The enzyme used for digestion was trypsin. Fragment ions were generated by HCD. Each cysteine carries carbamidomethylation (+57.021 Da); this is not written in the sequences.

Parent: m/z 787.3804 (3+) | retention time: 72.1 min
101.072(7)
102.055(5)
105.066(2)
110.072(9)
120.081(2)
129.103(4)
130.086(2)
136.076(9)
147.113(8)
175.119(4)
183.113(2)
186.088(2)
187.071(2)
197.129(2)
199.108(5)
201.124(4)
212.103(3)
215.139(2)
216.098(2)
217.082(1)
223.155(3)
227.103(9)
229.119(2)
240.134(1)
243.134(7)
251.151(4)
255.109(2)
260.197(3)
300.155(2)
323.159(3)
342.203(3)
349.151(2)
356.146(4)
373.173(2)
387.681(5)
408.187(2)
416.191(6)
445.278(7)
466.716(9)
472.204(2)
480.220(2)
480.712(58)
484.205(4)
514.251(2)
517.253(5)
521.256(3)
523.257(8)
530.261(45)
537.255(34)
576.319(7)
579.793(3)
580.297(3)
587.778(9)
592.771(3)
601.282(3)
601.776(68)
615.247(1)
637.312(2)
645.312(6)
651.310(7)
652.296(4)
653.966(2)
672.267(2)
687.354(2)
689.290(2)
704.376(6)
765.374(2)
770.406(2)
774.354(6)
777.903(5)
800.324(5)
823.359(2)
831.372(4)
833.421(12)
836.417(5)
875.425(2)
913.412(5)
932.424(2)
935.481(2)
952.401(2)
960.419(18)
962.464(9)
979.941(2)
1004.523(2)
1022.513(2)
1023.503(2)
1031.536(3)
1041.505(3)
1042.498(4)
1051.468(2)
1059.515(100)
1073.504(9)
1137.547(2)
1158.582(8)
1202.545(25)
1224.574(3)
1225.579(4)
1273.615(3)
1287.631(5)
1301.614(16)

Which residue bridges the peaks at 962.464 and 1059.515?
With a residue mass of 97.053, proline (P) matches the gap of 97.051.

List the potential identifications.
HLEHQEGQ[Deamidated]LEVPEEQMGQLK
Confidence in the match: 99%

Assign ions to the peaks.
101.072 immonium Q
102.055 immonium E
110.072 immonium H
129.103 y1-H2O
130.086 y1-NH3
147.113 y1
186.088 internal GQ
187.071 internal EG
197.129 internal VP
199.108 internal PE-CO
201.124 internal EV-CO
215.139 internal LE-CO
223.155 a2
227.103 internal PE
229.119 internal EV
243.134 internal LE
251.151 b2
260.197 y2
300.155 internal GQ[Deamidated]L
323.159 b5++
342.203 internal LEV
356.146 internal PEE
387.681 b6++
416.191 b7++
445.278 y4
472.204 b8-NH3++
480.712 b8++
484.205 internal PEEQ
517.253 b4
521.256 y9-H2O++
530.261 y9++
537.255 b9++
576.319 y5
579.793 y10++
580.297 y10++ isotope
592.771 b10-H2O++
601.776 b10++
615.247 internal PEEQM
645.312 b5
651.310 b11++
672.267 internal PEEQMG
687.354 y6-NH3
704.376 y6
765.374 y13++
774.354 b6
831.372 b7
833.421 y7
932.424 a8
960.419 b8
962.464 y8
1041.505 y9-H2O
1042.498 y9-NH3
1059.515 y9
1073.504 b9
1158.582 y10
1202.545 b10
1273.615 a11
1287.631 y11
1301.614 b11